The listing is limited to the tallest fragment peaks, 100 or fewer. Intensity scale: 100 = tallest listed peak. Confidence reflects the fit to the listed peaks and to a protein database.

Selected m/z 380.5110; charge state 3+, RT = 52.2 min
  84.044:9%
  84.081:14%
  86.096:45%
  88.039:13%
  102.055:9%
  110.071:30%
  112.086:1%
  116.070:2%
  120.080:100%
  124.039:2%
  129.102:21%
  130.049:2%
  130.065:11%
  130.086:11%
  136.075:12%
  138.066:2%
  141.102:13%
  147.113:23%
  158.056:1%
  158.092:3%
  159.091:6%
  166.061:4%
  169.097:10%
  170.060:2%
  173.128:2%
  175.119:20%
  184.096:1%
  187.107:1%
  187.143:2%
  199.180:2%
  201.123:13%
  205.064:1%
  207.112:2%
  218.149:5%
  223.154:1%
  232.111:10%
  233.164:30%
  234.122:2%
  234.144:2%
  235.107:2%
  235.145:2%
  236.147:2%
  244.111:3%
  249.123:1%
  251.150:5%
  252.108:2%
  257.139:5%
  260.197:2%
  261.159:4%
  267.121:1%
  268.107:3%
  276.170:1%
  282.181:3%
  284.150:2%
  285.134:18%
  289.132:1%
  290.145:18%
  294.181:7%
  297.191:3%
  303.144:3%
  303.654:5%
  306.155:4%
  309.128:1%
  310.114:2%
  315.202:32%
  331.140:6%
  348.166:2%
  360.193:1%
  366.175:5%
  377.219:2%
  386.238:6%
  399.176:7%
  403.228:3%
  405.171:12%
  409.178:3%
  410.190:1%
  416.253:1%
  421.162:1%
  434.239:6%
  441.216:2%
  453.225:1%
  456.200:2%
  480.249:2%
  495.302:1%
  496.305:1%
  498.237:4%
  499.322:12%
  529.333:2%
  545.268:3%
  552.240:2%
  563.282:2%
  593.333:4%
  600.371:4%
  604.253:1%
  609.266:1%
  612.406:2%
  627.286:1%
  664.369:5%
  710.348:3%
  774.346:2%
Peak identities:
y1	147.11
y2	294.18
y3	441.22
y4	498.24
y5	627.29
y6	774.35
b3	366.18
y1-H2O	129.10
y1-NH3	130.09
y2-H2O	276.17
y3-CH4SO	377.22
y4-CH4SO	434.24
y5-CH4SO	563.28
y5-H2O	609.27
y6-CH4SO	710.35
b3-H2O	348.17
a1	88.04
a2	201.12
imm. E-H2O	84.04
imm. K-NH3	84.08
imm. L/I	86.10
imm. E	102.06
imm. H	110.07
imm. F	120.08
Leading candidate: DLHFEGM[Oxidation]FK - 0.99
Modifications: oxidation on M7
Formula: C52H74N12O15S
Intensity explained: 48%
Bond coverage: 6 of 8
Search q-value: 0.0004
Protein: ER membrane protein complex subunit 3 (EMC3, Q9P0I2)
Position in protein: 245-253
Residues whose order the peaks leave open: D1-H3

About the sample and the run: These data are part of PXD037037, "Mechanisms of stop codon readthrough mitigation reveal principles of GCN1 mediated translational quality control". The study's record names Caenorhabditis elegans and Homo sapiens. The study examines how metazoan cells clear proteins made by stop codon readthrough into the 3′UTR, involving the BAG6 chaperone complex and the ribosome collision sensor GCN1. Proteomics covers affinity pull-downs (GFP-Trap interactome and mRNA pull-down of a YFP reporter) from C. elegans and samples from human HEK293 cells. The enzyme used for digestion was trypsin. Mass spectrometer: Q Exactive HF. Fragmentation method: HCD.